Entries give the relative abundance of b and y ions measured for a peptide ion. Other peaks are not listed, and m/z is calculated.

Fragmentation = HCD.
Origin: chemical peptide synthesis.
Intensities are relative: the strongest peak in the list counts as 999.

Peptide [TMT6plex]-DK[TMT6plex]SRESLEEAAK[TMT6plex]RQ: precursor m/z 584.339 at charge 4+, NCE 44
147.076  450 [y1] | 303.178  180 [y2] | 315.868  50 [b4³⁺] | 330.721  50 [y3²⁺] | 345.197  999 [b1] | 351.731  140 [b2²⁺] | 358.882  30 [b5³⁺] | 366.240  60 [y4²⁺] | 387.892  100 [b6³⁺] | 395.247  120 [b3²⁺]
401.758  899 [y5²⁺] | 425.587  40 [b7³⁺] | 466.280  579 [y6²⁺] | 468.601  290 [b8³⁺] | 473.298  160 [b4²⁺] | 511.616  350 [b9³⁺] | 530.801  180 [y7²⁺] | 535.295  180 [b10³⁺] | 537.819  170 [b5²⁺] | 581.335  170 [b6²⁺]
587.343  110 [y8²⁺] | 630.859  190 [y9²⁺] | 637.877  60 [b7²⁺] | 664.053  290 [y13³⁺] | 678.060  589 [b12³⁺] | 695.380  150 [y10²⁺] | 702.398  390 [b8²⁺] | 766.920  420 [b9²⁺] | 802.438  160 [b10²⁺] | 837.957  140 [b11²⁺]

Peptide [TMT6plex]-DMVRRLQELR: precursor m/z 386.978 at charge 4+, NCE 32
175.119  250 [y1] | 288.203  460 [y2] | 296.508  80 [b5³⁺] | 324.202  10 [y7³⁺] | 345.197  739 [b1] | 357.224  30 [y8³⁺] | 366.207  70 [b4²⁺] | 376.888  40 [b7³⁺] | 400.905  999 [y9³⁺] | 407.748  90 [y6²⁺]
417.246  190 [y3] | 419.903  190 [b8³⁺] | 444.258  20 [b5²⁺] | 457.597  70 [b9³⁺] | 476.238  300 [b2] | 500.800  150 [b6²⁺] | 545.304  90 [y4] | 575.306  30 [b3] | 658.388  80 [y5] | 685.892  20 [b9²⁺]

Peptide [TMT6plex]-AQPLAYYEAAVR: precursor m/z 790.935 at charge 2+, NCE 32
175.119  360 [y1] | 274.187  30 [y2] | 301.207  559 [b1] | 345.224  30 [y3] | 416.262  350 [y4] | 429.266  999 [b2] | 526.319  40 [b3] | 528.280  20 [y9²⁺] | 545.304  40 [y5] | 576.806  10 [y10²⁺]
639.403  140 [b4] | 708.367  80 [y6] | 710.440  290 [b5] | 871.431  120 [y7] | 873.503  310 [b6] | 942.468  140 [y8] | 1036.567  90 [b7] | 1055.552  60 [y9] | 1152.605  919 [y10] | 1165.609  160 [b8]
1236.646  70 [b9] | 1280.663  230 [y11] | 1307.683  120 [b10] | 1406.752  90 [b11]

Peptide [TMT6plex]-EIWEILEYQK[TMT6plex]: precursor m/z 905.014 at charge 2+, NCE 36
359.213  749 [b1] | 376.276  340 [y1] | 472.297  539 [b2] | 504.334  250 [y2] | 658.376  310 [b3] | 667.398  509 [y3] | 787.419  999 [b4] | 796.440  420 [y4] | 900.503  619 [b5] | 909.524  549 [y5]
1013.587  410 [b6] | 1022.608  330 [y6] | 1142.630  430 [b7] | 1151.651  270 [y7] | 1305.693  140 [b8] | 1337.730  350 [y8] | 1433.751  80 [b9] | 1450.814  170 [y9]

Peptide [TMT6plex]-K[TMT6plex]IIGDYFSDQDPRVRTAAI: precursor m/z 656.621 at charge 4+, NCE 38
132.102  20 [y1] | 203.139  10 [y2] | 294.218  30 [b1²⁺] | 350.760  40 [b2²⁺] | 407.302  40 [b3²⁺] | 435.812  10 [b4²⁺] | 442.277  999 [y8²⁺] | 493.326  220 [b5²⁺] | 563.820  30 [y10²⁺] | 574.858  80 [b6²⁺]
587.428  20 [b1] | 630.393  30 [y6] | 648.392  60 [b7²⁺] | 691.908  30 [b8²⁺] | 700.512  20 [b2] | 749.421  110 [b9²⁺] | 750.420  20 [b15³⁺] | 813.596  10 [b3] | 819.915  10 [y14²⁺] | 870.964  160 [b11²⁺]
883.547  10 [y8] | 985.645  20 [b5] | 1148.708  10 [b6]

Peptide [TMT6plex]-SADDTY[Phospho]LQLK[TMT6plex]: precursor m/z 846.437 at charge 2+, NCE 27
317.202  260 [b1] | 376.276  879 [y1] | 388.239  230 [b2] | 489.360  350 [y2] | 503.266  999 [b3] | 617.418  200 [y3] | 618.293  779 [b4] | 719.341  80 [b5] | 730.502  130 [y4] | 962.371  80 [b6]
973.532  60 [y5] | 1074.580  330 [y6] | 1189.607  290 [y7] | 1203.513  110 [b8] | 1304.634  70 [y8] | 1316.597  160 [b9] | 1375.671  50 [y9]

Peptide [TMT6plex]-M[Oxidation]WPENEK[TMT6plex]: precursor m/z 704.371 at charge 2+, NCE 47
376.276  999 [y1] | 377.206  559 [b1] | 505.318  340 [y2] | 563.285  90 [b2] | 619.361  460 [y3] | 748.404  170 [y4] | 845.457  719 [y5] | 1031.536  50 [y6]

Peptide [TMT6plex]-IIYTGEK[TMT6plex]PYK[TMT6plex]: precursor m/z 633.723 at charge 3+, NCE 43
343.254  999 [b1] | 376.276  410 [y1] | 456.338  390 [b2] | 497.328  110 [y4²⁺] | 539.339  100 [y2] | 561.850  20 [y5²⁺] | 590.361  60 [y6²⁺] | 619.402  150 [b3] | 632.389  50 [b7²⁺] | 636.392  619 [y3]
640.884  60 [y7²⁺] | 720.449  60 [b4] | 722.416  80 [y8²⁺] | 777.471  50 [b5] | 778.958  70 [y9²⁺] | 906.513  100 [b6] | 993.650  20 [y4] | 1179.714  30 [y6] | 1280.761  20 [y7]

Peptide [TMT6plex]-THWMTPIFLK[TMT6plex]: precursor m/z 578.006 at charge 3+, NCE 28
318.718  44 [y3²⁺] | 327.682  621 [b3²⁺] | 331.218  22 [b1] | 376.276  621 [y1] | 393.202  411 [b4²⁺] | 423.786  921 [y5²⁺] | 443.726  744 [b5²⁺] | 468.277  433 [b2] | 474.310  266 [y6²⁺] | 489.360  655 [y2]
492.252  211 [b6²⁺] | 548.794  333 [b7²⁺] | 622.328  111 [b8²⁺] | 636.428  999 [y3] | 654.356  133 [b3] | 678.870  22 [b9²⁺] | 749.512  155 [y4] | 785.397  211 [b4] | 846.565  511 [y5] | 886.444  355 [b5]
947.613  89 [y6] | 1078.653  11 [y7] | 1096.581  22 [b7]

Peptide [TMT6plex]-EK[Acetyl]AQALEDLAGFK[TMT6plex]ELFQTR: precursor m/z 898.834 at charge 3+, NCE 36
175.119  330 [y1] | 265.163  30 [b2²⁺] | 276.167  70 [y2] | 300.681  40 [b3²⁺] | 359.213  360 [b1] | 364.711  160 [b4²⁺] | 400.229  320 [b5²⁺] | 404.225  90 [y3] | 456.771  80 [b6²⁺] | 521.293  40 [b7²⁺]
529.318  440 [b2] | 551.294  150 [y4] | 575.843  50 [y7²⁺] | 578.806  40 [b8²⁺] | 600.355  340 [b3] | 635.348  20 [b9²⁺] | 649.377  100 [y8²⁺] | 664.378  270 [y5] | 677.888  270 [y9²⁺] | 713.406  150 [y10²⁺]
728.414  450 [b4] | 769.948  999 [y11²⁺] | 793.420  120 [y6] | 799.451  549 [b5] | 827.462  190 [y12²⁺] | 891.983  90 [y13²⁺] | 912.535  190 [b6] | 948.525  90 [y14²⁺] | 951.540  120 [b13²⁺] | 984.044  90 [y15²⁺]
1016.062  150 [b14²⁺] | 1041.578  120 [b7] | 1048.073  60 [y16²⁺] | 1072.604  100 [b15²⁺] | 1083.591  110 [y17²⁺] | 1146.138  40 [b16²⁺] | 1150.678  100 [y7] | 1156.605  539 [b8] | 1168.644  110 [y18²⁺] | 1260.691  120 [b18²⁺]
1269.689  829 [b9] | 1340.726  60 [b10] | 1354.768  140 [y9] | 1397.747  30 [b11] | 1425.805  120 [y10] | 1653.916  30 [y12] | 1782.959  30 [y13]

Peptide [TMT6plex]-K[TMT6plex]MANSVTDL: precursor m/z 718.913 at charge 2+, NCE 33
132.102  10 [y1] | 247.129  40 [y2] | 348.177  40 [y3] | 452.278  100 [b4²⁺] | 495.794  420 [b5²⁺] | 545.328  480 [b6²⁺] | 587.428  30 [b1] | 595.852  370 [b7²⁺] | 653.365  999 [b8²⁺] | 789.506  20 [b3]
903.549  30 [b4] | 990.581  40 [b5] | 1089.649  40 [b6]

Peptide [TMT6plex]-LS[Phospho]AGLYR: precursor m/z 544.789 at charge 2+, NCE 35
175.119  999 [y1] | 338.182  200 [y2] | 343.254  290 [b1] | 451.266  60 [y3] | 508.288  170 [y4] | 510.253  80 [b2] | 579.325  470 [y5] | 638.311  130 [b4] | 746.323  10 [y6] | 751.395  140 [b5]
914.459  40 [b6]

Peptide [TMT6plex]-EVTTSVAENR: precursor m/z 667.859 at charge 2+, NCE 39
175.119  500 [y1] | 289.162  999 [y2] | 359.213  689 [b1] | 418.204  30 [y3] | 458.281  220 [b2] | 489.242  60 [y4] | 559.329  110 [b3] | 588.310  30 [y5] | 660.377  80 [b4] | 675.342  50 [y6]
747.409  190 [b5] | 776.390  60 [y7] | 846.477  110 [b6] | 877.437  120 [y8] | 917.514  120 [b7] | 976.506  140 [y9] | 1046.557  80 [b8] | 1160.600  30 [b9]

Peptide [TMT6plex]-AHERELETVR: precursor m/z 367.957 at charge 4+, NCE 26
175.119  380 [y1] | 188.121  60 [y3²⁺] | 219.637  280 [b2²⁺] | 241.808  50 [b4³⁺] | 274.187  430 [y2] | 284.158  40 [b3²⁺] | 284.822  529 [b5³⁺] | 301.207  230 [b1] | 322.517  210 [b6³⁺] | 362.209  110 [b4²⁺]
365.531  410 [b7³⁺] | 375.235  999 [y3] | 390.207  60 [y9³⁺] | 399.214  30 [b8³⁺] | 426.730  619 [b5²⁺] | 438.266  90 [b2] | 451.756  200 [y7²⁺] | 483.272  639 [b6²⁺] | 504.278  240 [y4] | 516.278  649 [y8²⁺]
547.793  470 [b7²⁺] | 567.309  40 [b3] | 584.807  40 [y9²⁺] | 598.317  80 [b8²⁺] | 617.362  40 [y5] | 746.404  30 [y6]